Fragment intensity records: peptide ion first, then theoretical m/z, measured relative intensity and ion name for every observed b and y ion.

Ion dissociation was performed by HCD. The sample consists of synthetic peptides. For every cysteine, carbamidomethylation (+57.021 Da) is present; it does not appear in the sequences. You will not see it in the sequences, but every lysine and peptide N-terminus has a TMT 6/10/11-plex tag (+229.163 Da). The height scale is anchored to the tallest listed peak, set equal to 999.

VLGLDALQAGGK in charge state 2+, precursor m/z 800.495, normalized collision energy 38
329.239 <999> "b1"
376.276 <190> "y1"
433.297 <200> "y2"
442.323 <430> "b2"
490.319 <490> "y3"
499.344 <360> "b3"
561.356 <460> "y4"
612.428 <170> "b4"
689.414 <270> "y5"
727.455 <629> "b5"
798.492 <290> "b6"
802.498 <160> "y6"
873.536 <310> "y7"
911.576 <160> "b7"
988.562 <120> "y8"
1039.635 <120> "b8"
1101.646 <30> "y9"
1110.672 <50> "b9"
1158.668 <140> "y10"
1167.693 <20> "b10"
1224.715 <10> "b11"
1271.752 <120> "y11"

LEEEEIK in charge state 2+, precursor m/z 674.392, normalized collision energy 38
343.254 <579> "b1"
376.276 <999> "y1"
472.297 <579> "b2"
489.360 <579> "y2"
601.339 <420> "b3"
618.402 <340> "y3"
730.382 <470> "b4"
747.445 <330> "y4"
859.425 <859> "b5"
876.488 <280> "y5"
972.509 <300> "b6"
1005.530 <350> "y6"

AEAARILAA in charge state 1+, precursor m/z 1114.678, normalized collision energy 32
301.207 <120> "b1"
430.250 <210> "b2"
501.287 <250> "b3"
543.361 <80> "y5"
572.324 <290> "b4"
614.398 <140> "y6"
685.436 <999> "y7"
728.425 <669> "b5"
814.478 <90> "y8"
841.509 <170> "b6"
954.593 <230> "b7"
1025.630 <360> "b8"

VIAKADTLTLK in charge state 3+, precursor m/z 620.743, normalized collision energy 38
329.239 <340> "b1"
376.276 <280> "y1"
435.812 <120> "b4++"
442.323 <140> "b2"
471.331 <70> "b5++"
489.360 <130> "y2"
513.360 <70> "b3"
528.845 <999> "b6++"
579.368 <150> "b7++"
590.407 <180> "y3"
635.910 <130> "b8++"
674.434 <50> "y8++"
686.434 <110> "b9++"
703.492 <60> "y4"
709.953 <110> "y9++"
742.976 <40> "b10++"
766.495 <200> "y10++"
804.539 <240> "y5"
919.566 <40> "y6"
990.603 <50> "y7"
1056.682 <20> "b6"

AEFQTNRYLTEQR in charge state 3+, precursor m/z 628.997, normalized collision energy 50
175.119 <789> "y1"
301.207 <370> "b1"
303.178 <509> "y2"
430.250 <999> "b2"
432.220 <50> "y3"
533.268 <140> "y4"
538.788 <90> "b7++"
577.318 <340> "b3"
646.352 <120> "y5"
705.377 <230> "b4"
806.425 <50> "b5"
809.415 <120> "y6"
920.468 <70> "b6"

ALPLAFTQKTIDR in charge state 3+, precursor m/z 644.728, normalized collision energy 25
175.119 <999> "y1"
290.146 <50> "y2"
301.207 <190> "b1"
403.230 <20> "y3"
414.291 <370> "b2"
431.271 <20> "y5++"
495.301 <30> "y6++"
504.278 <50> "y4"
545.825 <80> "y7++"
619.359 <50> "y8++"
654.877 <30> "y9++"
695.465 <110> "b5"
714.953 <100> "b9++"
759.946 <300> "y11++"
765.476 <50> "b10++"
816.488 <70> "y12++"
822.018 <40> "b11++"
842.534 <30> "b6"
879.532 <859> "b12++"

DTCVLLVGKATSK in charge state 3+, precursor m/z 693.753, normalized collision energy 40
345.197 <380> "b1"
376.276 <999> "y1"
446.245 <140> "b2"
463.308 <240> "y2"
496.829 <60> "y5++"
525.340 <260> "y6++"
564.355 <240> "y3"
574.874 <230> "y7++"
606.275 <360> "b3"
631.416 <220> "y8++"
635.393 <320> "y4"
687.958 <220> "y9++"
705.344 <509> "b4"
722.934 <160> "b9++"
758.452 <120> "b10++"
818.428 <719> "b5"
852.492 <110> "b12++"
931.512 <569> "b6"
992.650 <90> "y5"
1030.580 <260> "b7"
1049.672 <390> "y6"
1148.740 <180> "y7"
1374.908 <110> "y9"